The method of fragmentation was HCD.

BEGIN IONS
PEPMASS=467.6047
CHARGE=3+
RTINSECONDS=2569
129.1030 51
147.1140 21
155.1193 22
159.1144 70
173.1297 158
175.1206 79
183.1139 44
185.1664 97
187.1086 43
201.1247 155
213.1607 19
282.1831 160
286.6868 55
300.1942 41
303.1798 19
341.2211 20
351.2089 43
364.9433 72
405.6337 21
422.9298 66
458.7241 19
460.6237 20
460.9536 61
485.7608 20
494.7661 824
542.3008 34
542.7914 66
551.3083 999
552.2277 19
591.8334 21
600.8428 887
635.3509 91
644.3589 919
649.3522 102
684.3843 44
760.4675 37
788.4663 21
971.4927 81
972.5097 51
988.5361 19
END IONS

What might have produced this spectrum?
LSVLGTEELRQR [99%]

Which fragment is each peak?
551.3083 (y9 2+) | 644.3589 (y11 2+) | 600.8428 (y10 2+) | 494.7661 (y8 2+) | 282.1831 (b3-H2O) | 173.1297 (a2) | 201.1247 (b2) | 185.1664 (internal VL-CO) | 635.3509 (y11-H2O 2+) | 971.4927 (y8-NH3) | 175.1206 (y1) | 159.1144 (internal SV-CO) | 542.7914 (y9-NH3 2+) | 286.6868 (y4 2+) | 183.1139 (b2-H2O) | 684.3843 (y5-NH3) | 187.1086 (internal SV) | 351.2089 (y5 2+) | 300.1942 (b3) | 542.3008 (y9-H2O 2+) | 591.8334 (y10-H2O 2+) | 485.7608 (y8-H2O 2+) | 213.1607 (internal VL) | 303.1798 (y2)

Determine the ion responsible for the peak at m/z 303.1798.
m/z 303.1798 is y2: the last 2 residues (QR), charge 1+.

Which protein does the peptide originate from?
Cilia- and flagella-associated protein 36 (CFAP36, Q96G28), residues 261 to 272.